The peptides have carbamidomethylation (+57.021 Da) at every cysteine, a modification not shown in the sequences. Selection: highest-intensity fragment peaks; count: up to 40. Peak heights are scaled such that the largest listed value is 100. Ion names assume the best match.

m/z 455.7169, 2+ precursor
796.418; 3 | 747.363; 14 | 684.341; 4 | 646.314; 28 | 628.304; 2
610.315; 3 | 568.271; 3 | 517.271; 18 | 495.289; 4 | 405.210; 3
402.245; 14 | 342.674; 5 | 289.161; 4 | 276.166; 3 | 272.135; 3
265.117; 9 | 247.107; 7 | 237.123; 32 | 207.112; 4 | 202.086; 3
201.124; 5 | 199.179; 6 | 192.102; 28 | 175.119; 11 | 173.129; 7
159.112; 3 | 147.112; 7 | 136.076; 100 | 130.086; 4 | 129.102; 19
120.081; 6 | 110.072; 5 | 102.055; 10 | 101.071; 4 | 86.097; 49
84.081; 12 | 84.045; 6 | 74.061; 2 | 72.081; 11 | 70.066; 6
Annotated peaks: immonium T at 74.06 | immonium E-H2O at 84.05 | immonium L/I at 86.10 | immonium E at 102.06 | immonium Y at 136.08 | y1 at 175.12 | a2 at 237.12 | b2-H2O at 247.11 | b2 at 265.12 | y2-NH3 at 272.14 | y2 at 289.16 | y3 at 402.25 | y4 at 517.27 | y5-H2O at 628.30 | y5 at 646.31 | y6 at 747.36
Matches:
1. YTEDLNR - 0.99
Modifications: none
Formula: C38H59N11O15
Theoretical neutral mass: 909.4192 Da
Precursor mass error: +0.0 ppm
Bonds covered: 6 of 6

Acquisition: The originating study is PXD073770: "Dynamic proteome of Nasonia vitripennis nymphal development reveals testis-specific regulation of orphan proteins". Biological source: Nasonia vitripennis. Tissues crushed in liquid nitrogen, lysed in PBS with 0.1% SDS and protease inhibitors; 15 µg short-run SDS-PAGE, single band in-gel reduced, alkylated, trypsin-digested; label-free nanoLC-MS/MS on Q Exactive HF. Enzymatic digestion was performed using trypsin. MS/MS acquired on Q Exactive HF.